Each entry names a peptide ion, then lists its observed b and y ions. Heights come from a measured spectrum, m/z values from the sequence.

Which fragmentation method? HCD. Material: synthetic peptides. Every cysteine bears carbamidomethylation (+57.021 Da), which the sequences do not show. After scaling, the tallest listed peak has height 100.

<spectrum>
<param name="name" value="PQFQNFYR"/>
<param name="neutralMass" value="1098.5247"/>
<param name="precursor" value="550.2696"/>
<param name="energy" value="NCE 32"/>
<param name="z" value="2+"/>
<mz>874.421 226.119 1002.479 727.352 599.294 175.119 338.182 485.251 373.187 501.246</mz>
<i>100 41 40 25 15 14 7 6 5 2</i>
<label>"y6" "b2" "y7" "y5" "y4" "y1" "y2" "y3" "b3" "b4"</label>
</spectrum>

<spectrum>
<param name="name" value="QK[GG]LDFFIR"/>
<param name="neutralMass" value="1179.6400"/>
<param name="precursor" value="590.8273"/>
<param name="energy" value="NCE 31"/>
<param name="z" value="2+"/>
<mz>810.451 697.367 435.271 175.119 288.203 1052.589 371.204 484.288 526.798</mz>
<i>100 69 28 23 12 5 4 3 3</i>
<label>"y6" "y5" "y3" "y1" "y2" "y7" "b2" "b3" "y7++"</label>
</spectrum>

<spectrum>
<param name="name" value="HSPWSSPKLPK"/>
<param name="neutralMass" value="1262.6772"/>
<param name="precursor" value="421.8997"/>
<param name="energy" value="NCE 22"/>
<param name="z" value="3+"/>
<mz>520.300 225.098 582.397 563.816 510.767 559.293 291.702 244.166 756.461 147.113 669.429 335.218 254.619 508.230 595.262 682.294 298.135 357.250 378.734 485.345 942.541 471.774</mz>
<i>100 70 67 61 59 47 34 25 25 22 20 19 18 17 13 12 7 7 4 3 3 2</i>
<label>"y9++" "b2" "y5" "y10++" "b9++" "b10++" "y5++" "y2" "y7" "y1" "y6" "y6++" "b4++" "b4" "b5" "b6" "b5++" "y3" "y7++" "y4" "y8" "y8++"</label>
</spectrum>

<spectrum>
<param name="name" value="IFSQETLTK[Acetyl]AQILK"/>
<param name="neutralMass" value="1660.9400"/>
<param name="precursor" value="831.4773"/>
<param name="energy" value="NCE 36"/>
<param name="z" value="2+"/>
<mz>843.530 261.160 572.377 260.197 1057.662 742.482 147.113 956.614 1186.704 501.340 373.281 1401.795 348.192 1314.763 605.293 706.341 819.425 422.269</mz>
<i>100 86 86 61 61 52 47 43 42 41 30 23 11 4 3 3 3 2</i>
<label>"y7" "b2" "y5" "y2" "y9" "y6" "y1" "y8" "y10" "y4" "y3" "y12" "b3" "y11" "b5" "b6" "b7" "y7++"</label>
</spectrum>

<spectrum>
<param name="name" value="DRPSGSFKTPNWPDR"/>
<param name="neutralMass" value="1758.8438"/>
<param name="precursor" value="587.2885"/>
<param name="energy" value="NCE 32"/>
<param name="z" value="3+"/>
<mz>784.374 392.690 488.746 175.119 387.199 747.342 573.278 875.437 687.321 885.421 600.274 443.214 272.135 976.485 744.865 513.242 537.272 290.146 438.222 507.262 594.294 793.373 1013.516 456.220 696.339 735.860</mz>
<i>100 53 40 34 34 34 32 31 21 21 16 13 10 7 5 3 3 2 2 2 2 2 2 1 1 1</i>
<label>"y6" "y6++" "b9++" "y1" "y3" "b7" "y4" "b8" "y5" "y7" "b6" "y7++" "b2" "b9" "y13++" "b5" "b10++" "y2" "b8++" "y8++" "b11++" "b14++" "y8" "b4" "y12++" "b13++"</label>
</spectrum>

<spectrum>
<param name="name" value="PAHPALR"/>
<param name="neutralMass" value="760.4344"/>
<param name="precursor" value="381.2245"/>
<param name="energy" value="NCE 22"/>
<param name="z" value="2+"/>
<mz>456.293 297.180 306.156 593.352 332.698 664.389 169.097 175.119 228.650 359.240</mz>
<i>100 80 32 21 12 9 6 4 2 2</i>
<label>"y4" "y5++" "b3" "y5" "y6++" "y6" "b2" "y1" "y4++" "y3"</label>
</spectrum>

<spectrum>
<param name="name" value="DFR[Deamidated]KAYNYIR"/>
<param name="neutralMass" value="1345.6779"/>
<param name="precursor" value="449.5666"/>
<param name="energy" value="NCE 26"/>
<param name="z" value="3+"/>
<mz>464.256 451.266 565.309 799.410 288.203 542.799 728.373 263.103 175.119 548.283 927.505 782.383 226.137 619.320 283.158 400.208 420.188 364.690 616.333</mz>
<i>100 74 60 49 43 36 27 22 21 13 9 8 6 6 4 4 4 1 1</i>
<label>"y7++" "y3" "y4" "y6" "y2" "y8++" "y5" "b2" "y1" "b4" "y7" "b6" "y3++" "b5" "y4++" "y6++" "b3" "y5++" "y9++"</label>
</spectrum>

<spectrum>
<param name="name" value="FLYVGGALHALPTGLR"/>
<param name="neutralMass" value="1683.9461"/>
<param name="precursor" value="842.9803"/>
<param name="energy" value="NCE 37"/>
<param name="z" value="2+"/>
<mz>261.160 1162.669 543.325 727.446 864.505 1261.738 656.409 977.589 424.223 1105.648 1424.801 432.756 620.348 175.119 581.838 631.372 712.904 1048.626 708.372 958.515 345.224 553.327 1029.552 446.272 489.298 523.292 821.456 288.203 524.817</mz>
<i>100 100 65 62 59 37 34 25 24 21 20 19 16 14 12 10 9 9 5 5 4 4 4 3 3 2 2 1 1</i>
<label>"b2" "y12" "y5" "y7" "y8" "y13" "y6" "y9" "b3" "y11" "y14" "y8++" "b12++" "y1" "y12++" "y13++" "y14++" "y10" "b7" "b9" "y3" "y11++" "b10" "y4" "y9++" "b4" "b8" "y2" "y10++"</label>
</spectrum>

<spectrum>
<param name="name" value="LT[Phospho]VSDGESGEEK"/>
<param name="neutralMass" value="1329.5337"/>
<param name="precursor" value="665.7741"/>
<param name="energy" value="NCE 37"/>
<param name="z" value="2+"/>
<mz>937.375 735.316 549.251 850.342 462.219 276.155 1036.443 147.113 678.294 295.105 405.198</mz>
<i>100 64 56 34 29 24 23 13 11 7 6</i>
<label>"y9" "y7" "y5" "y8" "y4" "y2" "y10" "y1" "y6" "b2" "y3"</label>
</spectrum>

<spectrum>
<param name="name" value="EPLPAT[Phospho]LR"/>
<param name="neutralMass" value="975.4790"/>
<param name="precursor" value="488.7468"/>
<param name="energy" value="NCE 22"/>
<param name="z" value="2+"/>
<mz>319.157 637.307 375.699 175.119 750.391 288.203 469.217 540.254 424.225 340.187 227.103</mz>
<i>100 71 21 9 9 7 7 7 3 2 1</i>
<label>"y5++" "y5" "y6++" "y1" "y6" "y2" "y3" "y4" "y7++" "b3" "b2"</label>
</spectrum>

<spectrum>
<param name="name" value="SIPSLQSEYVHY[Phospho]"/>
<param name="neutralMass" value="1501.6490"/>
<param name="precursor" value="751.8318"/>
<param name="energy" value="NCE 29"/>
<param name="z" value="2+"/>
<mz>651.774 1302.540 877.313 1118.455 1205.487 399.106 201.123 661.238 790.281 1005.371 298.176</mz>
<i>100 18 16 8 8 6 4 2 2 2 1</i>
<label>"y10++" "y10" "y6" "y8" "y9" "y2" "b2" "y4" "y5" "y7" "b3"</label>
</spectrum>